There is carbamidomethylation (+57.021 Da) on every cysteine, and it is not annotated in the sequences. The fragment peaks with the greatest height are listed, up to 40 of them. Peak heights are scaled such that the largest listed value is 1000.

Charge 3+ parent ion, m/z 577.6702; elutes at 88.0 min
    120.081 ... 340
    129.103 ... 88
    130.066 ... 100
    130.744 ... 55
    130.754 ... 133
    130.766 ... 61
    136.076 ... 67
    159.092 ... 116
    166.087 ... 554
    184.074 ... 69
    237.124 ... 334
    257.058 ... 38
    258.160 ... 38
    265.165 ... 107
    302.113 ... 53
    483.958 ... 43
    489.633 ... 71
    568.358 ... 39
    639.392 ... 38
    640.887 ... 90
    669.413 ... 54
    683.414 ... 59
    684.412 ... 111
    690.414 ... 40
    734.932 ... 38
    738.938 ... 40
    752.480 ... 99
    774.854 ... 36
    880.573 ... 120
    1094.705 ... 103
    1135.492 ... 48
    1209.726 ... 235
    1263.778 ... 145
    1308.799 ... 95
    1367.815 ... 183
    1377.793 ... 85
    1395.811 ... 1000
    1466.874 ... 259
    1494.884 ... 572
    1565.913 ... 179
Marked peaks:
120.081 Imm-F
159.092 Imm-W
166.087 y1
237.124 y2
302.113 internal DW
568.358 b5
639.392 b6
738.938 b13-H2O++
752.480 b7
880.573 b8
1094.705 b10
1209.726 b11
1367.815 a12
1377.793 b12-H2O
1395.811 b12
1494.884 b13
1565.913 b14
Top candidate: [Acetyl]-AGRKLALKTIDWVAF
Match confidence: almost certain, 98%
Elemental formula: C82H131N21O20; Theoretical neutral mass: 1729.9879 Da; Intensity explained: 69%; Bond coverage: 9 of 14; Source protein: ATP synthase peripheral stalk subunit d, mitochondrial (ATP5PD, O75947); Protein positions: 2-16

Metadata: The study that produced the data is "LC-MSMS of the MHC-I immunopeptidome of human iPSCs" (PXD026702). Source organism: Homo sapiens. Enzyme field: none; sample not digested. MS/MS acquired on Q Exactive HF.